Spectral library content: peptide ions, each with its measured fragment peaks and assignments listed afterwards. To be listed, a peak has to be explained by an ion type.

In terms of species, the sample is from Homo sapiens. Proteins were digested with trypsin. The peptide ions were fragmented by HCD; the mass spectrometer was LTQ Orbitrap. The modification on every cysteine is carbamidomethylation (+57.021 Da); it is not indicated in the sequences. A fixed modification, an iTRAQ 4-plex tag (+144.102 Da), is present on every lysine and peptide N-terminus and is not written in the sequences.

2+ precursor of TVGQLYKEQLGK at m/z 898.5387
• {806.451, 16} <b6>
• {718.420, 22} <y5>
• {643.393, 27} <b5>
• {572.355, 23} <y4-NH3>
• {530.308, 100} <b4>
• {461.322, 35} <y3>
• {402.248, 23} <b3>
• {348.239, 83} <y2>
• {291.216, 59} <y1>
• {246.158, 31} <b1>
• {218.165, 31} <a1>
Confidence in the match: 0.99

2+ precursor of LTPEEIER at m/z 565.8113
• {873.430, 30} <y7>
• {772.382, 100} <y6>
• {755.356, 7} <y6-NH3>
• {714.378, 27} <b5>
• {675.330, 10} <y5>
• {585.337, 7} <b4>
• {556.806, 37} <precursor-H2O^2+>
• {417.245, 38} <y3>
• {356.144, 9} <int PEE>
• {258.192, 7} <b1>
• {175.119, 34} <y1>
• {158.092, 18} <y1-NH3>
• {145.108, 47} <intact tag>
• {112.086, 7} <imm(R-NH3)>
Confidence in the match: 0.99

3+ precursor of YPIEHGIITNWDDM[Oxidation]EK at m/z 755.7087
• {797.343, 8} <y5>
• {733.348, 22} <y5-CH4SO>
• {682.318, 14} <y4>
• {647.352, 100} <b4>
• {618.321, 30} <y4-CH4SO>
• {576.323, 9} <b9-H2O^2+ iso1>
• {575.822, 8} <b9-H2O^2+>
• {567.292, 16} <y3>
• {534.303, 13} <b8^2+>
• {518.311, 23} <b3>
• {503.295, 60} <y3-CH4SO>
• {420.257, 25} <y2>
• {405.224, 7} <b2>
• {402.247, 29} <y2-H2O>
• {340.186, 27} <int PIE>
• {308.173, 51} <b1>
• {291.215, 85} <y1>
• {280.177, 10} <a1>
• {159.091, 11} <imm(W)>
• {145.108, 63} <intact tag>
• {136.076, 15} <imm(Y)>
• {110.071, 14} <imm(H)>
Confidence in the match: 0.99